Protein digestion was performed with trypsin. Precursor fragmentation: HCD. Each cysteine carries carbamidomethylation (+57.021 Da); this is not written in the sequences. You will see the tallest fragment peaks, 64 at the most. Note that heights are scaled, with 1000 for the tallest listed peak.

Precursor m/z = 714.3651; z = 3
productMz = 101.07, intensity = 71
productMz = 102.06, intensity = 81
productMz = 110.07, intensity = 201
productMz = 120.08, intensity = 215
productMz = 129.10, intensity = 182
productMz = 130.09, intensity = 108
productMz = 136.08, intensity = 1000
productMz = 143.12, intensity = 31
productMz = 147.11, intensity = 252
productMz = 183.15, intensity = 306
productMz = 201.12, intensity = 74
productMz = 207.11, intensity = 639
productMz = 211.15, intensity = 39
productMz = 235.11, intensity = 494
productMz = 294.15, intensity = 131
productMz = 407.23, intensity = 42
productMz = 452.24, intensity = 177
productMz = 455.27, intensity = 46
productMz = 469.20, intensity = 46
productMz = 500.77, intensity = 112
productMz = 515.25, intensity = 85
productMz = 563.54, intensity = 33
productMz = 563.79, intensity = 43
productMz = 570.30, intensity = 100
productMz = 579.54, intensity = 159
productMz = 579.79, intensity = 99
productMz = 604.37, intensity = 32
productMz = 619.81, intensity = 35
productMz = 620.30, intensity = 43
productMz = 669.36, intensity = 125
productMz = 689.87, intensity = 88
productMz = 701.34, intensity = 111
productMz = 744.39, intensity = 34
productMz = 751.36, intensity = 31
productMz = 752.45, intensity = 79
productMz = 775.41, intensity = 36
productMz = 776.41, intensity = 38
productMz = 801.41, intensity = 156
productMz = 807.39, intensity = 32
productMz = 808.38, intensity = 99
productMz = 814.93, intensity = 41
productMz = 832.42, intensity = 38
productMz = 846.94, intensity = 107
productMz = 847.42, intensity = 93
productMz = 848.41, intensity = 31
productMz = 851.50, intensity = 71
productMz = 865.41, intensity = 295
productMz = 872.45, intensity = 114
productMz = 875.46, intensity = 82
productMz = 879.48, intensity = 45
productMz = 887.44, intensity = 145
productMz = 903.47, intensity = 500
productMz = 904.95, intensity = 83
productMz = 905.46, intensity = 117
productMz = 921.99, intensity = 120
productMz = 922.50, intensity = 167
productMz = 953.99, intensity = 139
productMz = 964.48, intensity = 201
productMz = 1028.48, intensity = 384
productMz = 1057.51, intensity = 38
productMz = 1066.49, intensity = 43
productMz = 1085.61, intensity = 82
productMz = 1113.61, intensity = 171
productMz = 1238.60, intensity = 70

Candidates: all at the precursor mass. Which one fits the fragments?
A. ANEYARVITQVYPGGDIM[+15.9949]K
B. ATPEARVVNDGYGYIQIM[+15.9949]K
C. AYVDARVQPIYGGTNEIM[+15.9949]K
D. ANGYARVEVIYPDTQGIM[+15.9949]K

C, which is AYVDARVQPIYGGTNEIM[+15.9949]K. Matched b and y ions: 3 for A, 3 for B, 17 for C and 5 for D.

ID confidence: 99%
Ions assigned: 136.08 (Imm-Y); 207.11 (a(2)); 903.47 (b(8)); 235.11 (b(2)); 1028.48 (y(9)); 183.15 (internal-PI-CO); 865.41 (y(8)); 147.11 (y(1)); 964.48 (y(9)-CH4SO); 129.10 (y(1)-H2O); 452.24 (b(8)^2); 1113.61 (b(10)); 922.50 (y(17)-CH4SO^2 iso1); 801.41 (y(8)-CH4SO); 953.99 (y(17)^2); 294.15 (y(2)); 921.99 (y(17)-CH4SO^2); 500.77 (b(9)^2); 130.09 (y(1)-NH3); 846.94 (y(15)^2); 808.38 (y(7)); 1085.61 (a(10)); 102.06 (Imm-E); 101.07 (Imm-Q); 1238.60 (y(11)); 455.27 (internal-ARVQ); 407.23 (y(3)); 211.15 (internal-PI); 775.41 (b(7)); 619.81 (y(11)^2); 744.39 (y(7)-CH4SO); 751.36 (y(6))